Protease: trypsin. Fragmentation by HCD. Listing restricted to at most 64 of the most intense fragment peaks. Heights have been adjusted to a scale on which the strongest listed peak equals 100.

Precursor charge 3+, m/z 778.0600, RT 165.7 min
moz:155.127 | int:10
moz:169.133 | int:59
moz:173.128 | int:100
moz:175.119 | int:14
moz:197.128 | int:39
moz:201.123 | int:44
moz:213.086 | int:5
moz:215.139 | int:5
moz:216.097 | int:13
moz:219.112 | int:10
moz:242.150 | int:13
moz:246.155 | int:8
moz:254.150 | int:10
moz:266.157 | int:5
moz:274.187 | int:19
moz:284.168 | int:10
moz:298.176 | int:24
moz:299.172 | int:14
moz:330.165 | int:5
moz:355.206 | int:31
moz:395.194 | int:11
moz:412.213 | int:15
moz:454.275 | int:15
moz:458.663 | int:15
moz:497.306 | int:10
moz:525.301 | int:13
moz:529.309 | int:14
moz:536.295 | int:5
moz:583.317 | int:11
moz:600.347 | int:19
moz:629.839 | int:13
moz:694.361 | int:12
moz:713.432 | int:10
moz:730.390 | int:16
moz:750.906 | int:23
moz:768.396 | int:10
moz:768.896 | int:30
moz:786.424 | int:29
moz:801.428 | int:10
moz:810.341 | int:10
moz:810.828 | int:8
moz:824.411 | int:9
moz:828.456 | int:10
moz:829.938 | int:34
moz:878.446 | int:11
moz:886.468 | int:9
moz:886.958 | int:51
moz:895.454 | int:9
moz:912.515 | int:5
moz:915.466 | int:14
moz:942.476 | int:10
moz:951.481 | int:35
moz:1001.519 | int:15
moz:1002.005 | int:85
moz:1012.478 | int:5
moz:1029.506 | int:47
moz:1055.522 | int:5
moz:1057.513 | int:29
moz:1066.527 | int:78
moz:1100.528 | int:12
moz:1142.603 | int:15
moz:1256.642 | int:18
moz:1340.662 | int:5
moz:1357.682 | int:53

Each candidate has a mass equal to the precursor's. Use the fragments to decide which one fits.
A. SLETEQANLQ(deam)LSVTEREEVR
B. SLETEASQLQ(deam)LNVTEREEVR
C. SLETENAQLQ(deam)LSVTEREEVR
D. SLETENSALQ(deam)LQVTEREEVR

Answer D: SLETENSALQ(deam)LQVTEREEVR. Looking at matched b and y ions, we get 9 for A, 8 for B, 10 for C and 13 for D.

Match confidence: fairly confident, 95%
Labelled peaks:
173.128: a2
175.119: y1
201.123: b2
242.150: int(LQ)
274.187: y2
330.165: b3
629.839: y10²⁺
694.361: y11²⁺
750.906: y12²⁺
786.424: y13²⁺
829.938: y14²⁺
878.446: y15-NH3²⁺
886.958: y15²⁺
942.476: y16-H2O²⁺
951.481: y16²⁺
1002.005: y17²⁺
1057.513: y18-H2O²⁺
1066.527: y18²⁺